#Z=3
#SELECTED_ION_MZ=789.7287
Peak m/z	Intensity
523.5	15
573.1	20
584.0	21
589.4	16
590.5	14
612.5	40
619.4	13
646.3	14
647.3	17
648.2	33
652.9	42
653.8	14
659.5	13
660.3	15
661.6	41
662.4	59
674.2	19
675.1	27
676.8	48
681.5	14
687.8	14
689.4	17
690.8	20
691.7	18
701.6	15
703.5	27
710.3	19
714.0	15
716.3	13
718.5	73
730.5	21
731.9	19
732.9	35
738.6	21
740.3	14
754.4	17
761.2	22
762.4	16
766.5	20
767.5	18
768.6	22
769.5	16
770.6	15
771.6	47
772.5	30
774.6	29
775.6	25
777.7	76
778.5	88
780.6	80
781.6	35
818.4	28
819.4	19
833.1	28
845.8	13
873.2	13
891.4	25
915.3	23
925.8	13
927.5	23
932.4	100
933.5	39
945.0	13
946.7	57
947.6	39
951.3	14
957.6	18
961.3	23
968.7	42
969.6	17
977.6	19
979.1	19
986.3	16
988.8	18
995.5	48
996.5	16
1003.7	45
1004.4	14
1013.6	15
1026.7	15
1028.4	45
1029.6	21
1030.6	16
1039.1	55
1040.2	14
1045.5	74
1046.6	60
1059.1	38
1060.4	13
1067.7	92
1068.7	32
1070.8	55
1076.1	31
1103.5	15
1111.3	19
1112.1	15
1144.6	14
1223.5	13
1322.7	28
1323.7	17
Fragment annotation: 589.4 y5, 818.4 y7 +DN, 932.4 y8 +N, 1045.5 y9 +I, 1144.6 y10 +V, 573.1 y10^2, 646.3 y11^2 +F, 946.7 y17^2, 648.2 b6, 891.4 b8 +GW, 1223.5 b11 +ANF, 612.5 b11^2, 1322.7 b12 +V, 661.6 b12^2, 718.5 b13^2 +I, 833.1 b15^2 +ND, 1003.7 b18^2 +NNI, 1067.7 b19^2 +Q, 703.5 y6 or y12^2, 1111.3 b20^2 or y20-H2O^2, 933.5 y8 iso1, 1046.6 y9 iso1, 1323.7 b12 iso1
Sequence: KYSPATGWANFVINDNNIQSK 99%
Chemical formula: C106H159N29O33 | Mass error: -0.5 ppm | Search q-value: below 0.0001 | Order taken from the database: K1-P4, A5-T6, G7-W8, A9-N10, N17-I18, S20-K21

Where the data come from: The study covers Bathymodiolus thermophilus and Bathymodiolus azoricus. Conditions of this sample: material: gill tissue. Enzyme used for proteolysis: trypsin. Fragment tolerance: 0.5 m/z.